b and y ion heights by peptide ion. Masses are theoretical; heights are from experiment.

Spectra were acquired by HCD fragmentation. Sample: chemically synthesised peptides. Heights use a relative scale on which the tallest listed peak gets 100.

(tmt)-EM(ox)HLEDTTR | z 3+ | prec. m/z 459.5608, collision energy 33
m/z 175.119 intensité 13 "y1",
m/z 322.157 intensité 43 "b3^2+",
m/z 359.213 intensité 17 "b1",
m/z 367.688 intensité 5 "y6^2+",
m/z 377.214 intensité 34 "y3",
m/z 378.699 intensité 10 "b4^2+",
m/z 436.217 intensité 5 "y7^2+",
m/z 443.221 intensité 6 "b5^2+",
m/z 492.241 intensité 44 "y4",
m/z 500.734 intensité 7 "b6^2+",
m/z 506.248 intensité 19 "b2",
m/z 509.735 intensité 5 "y8^2+",
m/z 621.284 intensité 100 "y5",
m/z 643.307 intensité 34 "b3",
m/z 734.368 intensité 42 "y6",
m/z 871.427 intensité 3 "y7"

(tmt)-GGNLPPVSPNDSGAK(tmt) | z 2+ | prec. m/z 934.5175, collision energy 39
m/z 287.192 intensité 5 "b1",
m/z 344.213 intensité 8 "b2",
m/z 376.276 intensité 24 "y1",
m/z 447.313 intensité 7 "y2",
m/z 458.256 intensité 100 "b3",
m/z 504.334 intensité 13 "y3",
m/z 571.340 intensité 71 "b4",
m/z 591.366 intensité 45 "y4",
m/z 649.351 intensité 26 "y11^2+",
m/z 668.393 intensité 12 "b5",
m/z 706.393 intensité 9 "y5",
m/z 864.514 intensité 13 "b7",
m/z 917.489 intensité 48 "y7",
m/z 951.546 intensité 8 "b8",
m/z 1004.521 intensité 22 "y8",
m/z 1103.589 intensité 3 "y9",
m/z 1200.642 intensité 17 "y10",
m/z 1297.695 intensité 36 "y11"

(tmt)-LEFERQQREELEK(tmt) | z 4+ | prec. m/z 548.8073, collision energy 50
m/z 343.254 intensité 61 "b1",
m/z 376.276 intensité 60 "y1",
m/z 439.581 intensité 2 "b8^3+",
m/z 452.758 intensité 17 "b5^2+",
m/z 472.297 intensité 100 "b2",
m/z 482.595 intensité 1 "b9^3+",
m/z 505.318 intensité 44 "y2",
m/z 516.798 intensité 8 "y6^2+",
m/z 525.609 intensité 2 "b10^3+",
m/z 580.827 intensité 13 "y7^2+",
m/z 618.402 intensité 14 "y3",
m/z 619.365 intensité 24 "b3",
m/z 644.857 intensité 3 "y8^2+",
m/z 747.445 intensité 7 "y4",
m/z 748.408 intensité 17 "b4",
m/z 844.452 intensité 1 "b11^2+",
m/z 876.488 intensité 4 "y5",
m/z 904.509 intensité 2 "b5",
m/z 1160.647 intensité 2 "y7"

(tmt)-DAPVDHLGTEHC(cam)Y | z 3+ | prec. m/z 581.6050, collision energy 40
m/z 182.081 intensité 5 "y1",
m/z 342.112 intensité 25 "y2",
m/z 345.197 intensité 30 "b1",
m/z 416.234 intensité 63 "b2",
m/z 432.724 intensité 67 "b6^2+",
m/z 479.171 intensité 14 "y3",
m/z 489.266 intensité 11 "b7^2+",
m/z 513.287 intensité 10 "b3",
m/z 517.777 intensité 13 "b8^2+",
m/z 568.301 intensité 5 "b9^2+",
m/z 608.213 intensité 1 "y4",
m/z 612.355 intensité 17 "b4",
m/z 632.822 intensité 8 "b10^2+",
m/z 701.352 intensité 1 "b11^2+",
m/z 727.382 intensité 100 "b5",
m/z 766.282 intensité 8 "y6",
m/z 864.441 intensité 7 "b6",
m/z 879.367 intensité 3 "y7",
m/z 977.525 intensité 1 "b7"

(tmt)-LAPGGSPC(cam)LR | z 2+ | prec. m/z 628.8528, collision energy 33
m/z 175.119 intensité 26 "y1",
m/z 288.203 intensité 2 "y2",
m/z 343.254 intensité 68 "b1",
m/z 414.291 intensité 93 "b2",
m/z 422.211 intensité 6 "y8^2+",
m/z 545.286 intensité 6 "y4",
m/z 625.387 intensité 4 "b5",
m/z 689.340 intensité 2 "y6",
m/z 712.419 intensité 31 "b6",
m/z 746.361 intensité 6 "y7",
m/z 843.414 intensité 100 "y8",
m/z 914.451 intensité 50 "y9",
m/z 969.503 intensité 10 "b8",
m/z 1082.587 intensité 6 "b9"

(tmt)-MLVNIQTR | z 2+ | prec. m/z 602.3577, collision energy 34
m/z 175.119 intensité 100 "y1",
m/z 276.167 intensité 16 "y2",
m/z 361.211 intensité 99 "b1",
m/z 404.225 intensité 12 "y3",
m/z 474.295 intensité 62 "b2",
m/z 517.309 intensité 11 "y4",
m/z 573.363 intensité 54 "b3",
m/z 631.352 intensité 27 "y5",
m/z 687.406 intensité 89 "b4",
m/z 730.421 intensité 33 "y6",
m/z 800.490 intensité 42 "b5",
m/z 843.505 intensité 47 "y7",
m/z 928.549 intensité 25 "b6",
m/z 1029.596 intensité 14 "b7"

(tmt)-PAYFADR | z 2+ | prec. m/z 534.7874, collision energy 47
m/z 175.119 intensité 100 "y1",
m/z 290.146 intensité 6 "y2",
m/z 327.223 intensité 2 "b1",
m/z 361.183 intensité 6 "y3",
m/z 398.260 intensité 41 "b2",
m/z 508.251 intensité 6 "y4",
m/z 561.323 intensité 39 "b3",
m/z 671.315 intensité 4 "y5",
m/z 708.392 intensité 10 "b4",
m/z 742.352 intensité 5 "y6",
m/z 779.429 intensité 2 "b5"

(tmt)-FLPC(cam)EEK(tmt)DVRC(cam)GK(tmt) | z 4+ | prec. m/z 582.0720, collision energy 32
m/z 377.239 intensité 2 "b1",
m/z 424.752 intensité 100 "y5^2+",
m/z 433.297 intensité 2 "y2",
m/z 440.932 intensité 1 "y7^3+",
m/z 483.946 intensité 3 "y8^3+",
m/z 490.323 intensité 6 "b2",
m/z 578.320 intensité 2 "b10^3+",
m/z 593.328 intensité 4 "y3",
m/z 612.655 intensité 3 "y11^3+",
m/z 650.350 intensité 3 "y12^3+",
m/z 650.671 intensité 2 "b12^3+",
m/z 681.878 intensité 1 "b7^2+",
m/z 739.392 intensité 77 "b8^2+",
m/z 876.449 intensité 1 "b5",
m/z 918.479 intensité 1 "y11^2+",
m/z 1005.491 intensité 1 "b6"

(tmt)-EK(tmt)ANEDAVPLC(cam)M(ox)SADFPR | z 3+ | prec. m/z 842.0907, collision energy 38
m/z 175.119 intensité 4 "y1",
m/z 272.172 intensité 5 "y2",
m/z 358.739 intensité 1 "b2^2+",
m/z 359.213 intensité 2 "b1",
m/z 394.258 intensité 2 "b3^2+",
m/z 419.240 intensité 25 "y3",
m/z 451.279 intensité 3 "b4^2+",
m/z 500.205 intensité 1 "y8^2+",
m/z 515.800 intensité 5 "b5^2+",
m/z 534.267 intensité 2 "y4",
m/z 573.314 intensité 100 "b6^2+",
m/z 605.273 intensité 5 "y10^2+",
m/z 608.832 intensité 65 "b7^2+",
m/z 658.367 intensité 29 "b8^2+",
m/z 692.336 intensité 5 "y6",
m/z 706.893 intensité 1 "b9^2+",
m/z 716.471 intensité 1 "b2",
m/z 763.435 intensité 2 "b10^2+",
m/z 839.372 intensité 1 "y7",
m/z 999.402 intensité 2 "y8",
m/z 1112.486 intensité 1 "y9",
m/z 1209.539 intensité 6 "y10",
m/z 1216.657 intensité 7 "b7",
m/z 1315.726 intensité 6 "b8"

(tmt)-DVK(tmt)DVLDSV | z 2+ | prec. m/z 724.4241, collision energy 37
m/z 205.118 intensité 3 "y2",
m/z 345.197 intensité 13 "b1",
m/z 444.266 intensité 4 "b2",
m/z 458.779 intensité 87 "b4^2+",
m/z 508.313 intensité 26 "b5^2+",
m/z 564.855 intensité 20 "b6^2+",
m/z 622.369 intensité 100 "b7^2+",
m/z 665.885 intensité 13 "b8^2+",
m/z 916.550 intensité 3 "b4",
m/z 1004.583 intensité 2 "y7",
m/z 1015.619 intensité 2 "b5",
m/z 1103.651 intensité 4 "y8",
m/z 1243.730 intensité 1 "b7"

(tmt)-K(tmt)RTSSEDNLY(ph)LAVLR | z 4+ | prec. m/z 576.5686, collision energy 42
m/z 175.119 intensité 31 "y1",
m/z 288.203 intensité 18 "y2",
m/z 340.219 intensité 1 "b5^3+",
m/z 372.268 intensité 1 "b2^2+",
m/z 383.233 intensité 2 "b6^3+",
m/z 387.271 intensité 19 "y3",
m/z 421.575 intensité 43 "b7^3+",
m/z 458.309 intensité 55 "y4",
m/z 459.589 intensité 26 "b8^3+",
m/z 464.257 intensité 2 "y7^2+",
m/z 509.824 intensité 2 "b5^2+",
m/z 571.393 intensité 50 "y5",
m/z 574.345 intensité 8 "b6^2+",
m/z 631.859 intensité 87 "b7^2+",
m/z 688.880 intensité 100 "b8^2+",
m/z 745.422 intensité 12 "b9^2+",
m/z 814.422 intensité 25 "y6",
m/z 858.919 intensité 2 "y14^2+",
m/z 866.937 intensité 4 "b10^2+",
m/z 927.506 intensité 3 "y7"

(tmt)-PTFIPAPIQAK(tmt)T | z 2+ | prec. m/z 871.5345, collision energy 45
m/z 327.223 intensité 3 "b1",
m/z 428.271 intensité 100 "b2",
m/z 477.323 intensité 19 "y2",
m/z 479.300 intensité 1 "y7^2+",
m/z 548.361 intensité 45 "y3",
m/z 575.339 intensité 92 "b3",
m/z 676.419 intensité 14 "y4",
m/z 688.423 intensité 32 "b4",
m/z 789.503 intensité 2 "y5",
m/z 856.513 intensité 6 "b6",
m/z 886.556 intensité 17 "y6",
m/z 957.593 intensité 3 "y7",
m/z 1054.646 intensité 7 "y8"